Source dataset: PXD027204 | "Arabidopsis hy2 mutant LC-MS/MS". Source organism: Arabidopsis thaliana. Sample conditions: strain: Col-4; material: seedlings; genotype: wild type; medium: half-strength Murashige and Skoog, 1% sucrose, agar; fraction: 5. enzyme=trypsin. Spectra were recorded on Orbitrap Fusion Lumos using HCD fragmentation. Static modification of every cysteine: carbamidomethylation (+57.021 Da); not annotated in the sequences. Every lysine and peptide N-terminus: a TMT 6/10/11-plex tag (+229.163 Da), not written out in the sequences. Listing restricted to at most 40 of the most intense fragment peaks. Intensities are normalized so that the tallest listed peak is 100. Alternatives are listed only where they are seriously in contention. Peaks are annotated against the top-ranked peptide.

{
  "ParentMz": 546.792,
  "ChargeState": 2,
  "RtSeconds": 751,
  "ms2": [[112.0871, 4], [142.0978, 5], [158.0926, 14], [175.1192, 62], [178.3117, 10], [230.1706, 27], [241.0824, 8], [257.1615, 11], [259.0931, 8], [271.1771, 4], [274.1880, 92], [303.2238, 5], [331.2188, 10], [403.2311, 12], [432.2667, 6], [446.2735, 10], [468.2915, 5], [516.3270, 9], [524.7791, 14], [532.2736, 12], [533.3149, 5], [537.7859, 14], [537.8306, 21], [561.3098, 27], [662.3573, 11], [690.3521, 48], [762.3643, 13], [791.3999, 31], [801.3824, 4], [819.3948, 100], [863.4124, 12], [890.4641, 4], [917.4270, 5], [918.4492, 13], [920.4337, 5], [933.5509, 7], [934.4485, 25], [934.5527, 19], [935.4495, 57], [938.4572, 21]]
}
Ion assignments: 112.0871 Imm-R-17, 158.0926 y1-17, 175.1192 y1, 230.1706 tag ion, 241.0824 int. EE-18, 257.1615 y2-17, 259.0931 int. EE, 274.1880 y2, 303.2238 a1, 331.2188 b1, 403.2311 y3, 432.2667 b2, 532.2736 y4, 533.3149 a3, 537.7859 prec-18(2+), 561.3098 b3, 662.3573 a4, 690.3521 b4, 762.3643 y6, 791.3999 a5, 801.3824 b5-18, 819.3948 b5
Call: TTEEEVR - near certain
Modified residues: only the fixed ones; Chemical formula: C42[13C]4H78N11[15N]O18; Backbone bonds with an ion: 6 of 6; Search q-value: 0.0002; Observed mass: 1091.569 Da; Order not shown by the fragments: none